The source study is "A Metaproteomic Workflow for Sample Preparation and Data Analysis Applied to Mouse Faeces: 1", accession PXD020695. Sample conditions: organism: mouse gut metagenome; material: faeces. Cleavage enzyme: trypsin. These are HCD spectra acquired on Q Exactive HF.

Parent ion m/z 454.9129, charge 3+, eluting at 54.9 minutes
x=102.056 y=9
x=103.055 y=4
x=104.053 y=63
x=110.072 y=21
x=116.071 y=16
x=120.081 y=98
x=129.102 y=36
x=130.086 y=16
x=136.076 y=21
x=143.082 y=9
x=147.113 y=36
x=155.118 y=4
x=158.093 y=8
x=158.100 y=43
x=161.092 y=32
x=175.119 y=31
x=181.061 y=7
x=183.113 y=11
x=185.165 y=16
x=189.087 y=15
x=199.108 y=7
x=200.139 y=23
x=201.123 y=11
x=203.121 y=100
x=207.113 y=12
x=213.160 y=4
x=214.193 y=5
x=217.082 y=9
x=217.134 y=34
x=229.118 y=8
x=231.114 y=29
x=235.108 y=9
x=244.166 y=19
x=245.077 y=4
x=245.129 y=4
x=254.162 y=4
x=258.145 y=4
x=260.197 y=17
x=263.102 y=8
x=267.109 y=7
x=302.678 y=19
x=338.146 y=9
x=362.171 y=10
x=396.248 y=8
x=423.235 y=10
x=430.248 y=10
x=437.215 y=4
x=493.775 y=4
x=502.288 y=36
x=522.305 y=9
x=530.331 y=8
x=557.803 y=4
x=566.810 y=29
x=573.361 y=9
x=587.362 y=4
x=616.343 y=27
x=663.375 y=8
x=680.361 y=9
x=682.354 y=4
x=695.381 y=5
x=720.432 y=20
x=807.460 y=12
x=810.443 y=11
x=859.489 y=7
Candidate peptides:
* MVEPDRIVTFR, 0.99
Molecular formula: C60H99N17O17S | Precursor error: +3.2 ppm | Explained intensity: 47% | Backbone bonds with an ion: 7 of 10 | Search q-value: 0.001 | Measured neutral mass: 1361.717 Da | Order not shown by the fragments: P4-D5, R6-I7, T9-F10
Peak assignments:
m/z 203.121: a2
m/z 120.081: immonium F
m/z 104.053: immonium M
m/z 502.288: y8 2+
m/z 175.119: y1
m/z 231.114: b2
m/z 566.810: y9 2+
m/z 616.343: y10 2+
m/z 185.165: int. IV-CO
m/z 201.123: int. VT
m/z 183.113: int. VT-H2O
m/z 423.235: y3
m/z 522.305: y4
m/z 102.056: immonium E
m/z 396.248: y6 2+
m/z 229.118: int. VE
m/z 158.093: y1-NH3
m/z 557.803: y9-H2O 2+
m/z 493.775: y8-NH3 2+
m/z 213.160: int. IV